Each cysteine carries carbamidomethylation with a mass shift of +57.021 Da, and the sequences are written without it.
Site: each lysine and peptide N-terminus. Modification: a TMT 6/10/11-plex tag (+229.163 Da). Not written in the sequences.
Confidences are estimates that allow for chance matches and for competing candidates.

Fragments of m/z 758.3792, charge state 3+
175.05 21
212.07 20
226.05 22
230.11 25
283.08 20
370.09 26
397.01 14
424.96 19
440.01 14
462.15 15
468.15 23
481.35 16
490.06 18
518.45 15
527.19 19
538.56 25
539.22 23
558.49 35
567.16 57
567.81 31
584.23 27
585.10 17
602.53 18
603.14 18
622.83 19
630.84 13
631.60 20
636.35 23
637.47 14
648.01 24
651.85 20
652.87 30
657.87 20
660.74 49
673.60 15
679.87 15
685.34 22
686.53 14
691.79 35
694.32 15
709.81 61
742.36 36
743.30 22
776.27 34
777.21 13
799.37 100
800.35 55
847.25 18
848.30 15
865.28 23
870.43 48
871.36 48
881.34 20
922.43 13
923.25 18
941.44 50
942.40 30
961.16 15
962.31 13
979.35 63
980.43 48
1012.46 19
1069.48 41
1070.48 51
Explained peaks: y1 (175.05), b2-H3PO4 (370.09), b2 (468.15), y5 (527.19), y6 (584.23), b4 (636.35), y16++ (648.01), b14-H2O++ (657.87), y7 (685.34), y8 (742.36), y8 isotope (743.30), b6-H2O (776.27), b6-H2O isotope (777.21), y9 (799.37), y9 isotope (800.35), b7 (865.28), y10 (870.43), b9-H3PO4 (881.34), b8 or b21++ (922.43), y11 (941.44), y11 isotope (942.40), b9 (979.35), b9 isotope (980.43), y12 (1012.46), y13 (1069.48)
Top hit: AS[Phospho]PAGTAGGPGAGAAAGGTGPLAAR
Confidence in the match: 99%
Other contenders: n/a
Mods: phosphorylation on S2
Elemental formula: C89[13C]4H155N29[15N]O34P
Monoisotopic mass: 2272.1164 Da
Precursor error: -0.3 ppm
Bonds covered: 14 of 24
Protein match: Transcription initiation factor TFIID subunit 10 (TAF10, Q12962)
Organism: Homo sapiens

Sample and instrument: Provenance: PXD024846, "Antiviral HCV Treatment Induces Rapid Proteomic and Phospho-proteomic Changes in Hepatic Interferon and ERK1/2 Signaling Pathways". Organism: Homo sapiens. The sample: material: liver biopsy; clinical group: chronic hepatitis C virus infection; treatment: before and after direct-acting antiviral therapy mixed in TMT plex. The data come from Orbitrap Fusion. Low-resolution MS/MS; allow 0.5 m/z on fragment masses.